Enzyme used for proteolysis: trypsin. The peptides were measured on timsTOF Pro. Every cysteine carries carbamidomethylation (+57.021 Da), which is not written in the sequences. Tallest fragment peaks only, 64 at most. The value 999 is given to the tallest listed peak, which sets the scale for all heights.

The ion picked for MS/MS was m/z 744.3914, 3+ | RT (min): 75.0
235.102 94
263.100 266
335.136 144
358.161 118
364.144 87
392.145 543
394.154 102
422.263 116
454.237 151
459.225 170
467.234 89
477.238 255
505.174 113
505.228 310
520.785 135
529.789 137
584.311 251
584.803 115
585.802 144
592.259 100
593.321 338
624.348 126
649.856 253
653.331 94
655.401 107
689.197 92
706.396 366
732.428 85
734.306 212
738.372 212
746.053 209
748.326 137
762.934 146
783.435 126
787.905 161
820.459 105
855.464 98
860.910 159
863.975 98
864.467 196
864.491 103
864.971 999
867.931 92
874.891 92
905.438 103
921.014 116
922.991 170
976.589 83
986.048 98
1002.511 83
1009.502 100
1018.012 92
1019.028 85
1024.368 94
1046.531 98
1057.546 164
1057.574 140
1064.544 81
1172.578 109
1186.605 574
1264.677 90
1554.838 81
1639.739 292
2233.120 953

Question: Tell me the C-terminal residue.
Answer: R, arginine.

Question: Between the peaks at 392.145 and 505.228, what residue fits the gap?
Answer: A residue mass of 113.084, that of leucine or isoleucine (L/I), matches the observed gap of 113.083.

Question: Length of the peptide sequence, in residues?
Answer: Its length is 19 residues.

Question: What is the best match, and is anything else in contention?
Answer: FDEISDLIIQPDVISDQKR (almost certain)

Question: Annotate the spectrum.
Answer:
  1057.57 y9
  593.32 y10++
  649.86 y11++
  706.40 y12++
  762.93 y13++
  820.46 y14++
  863.98 y15++
  263.10 b2
  392.15 b3
  505.23 b4
  592.26 b5
  1046.53 b9
  584.31 y10-H2O++
  584.80 y10-NH3++
  855.46 y15-NH3++
  364.14 a3
  738.37 p-H2O+++
  358.16 internal-DEI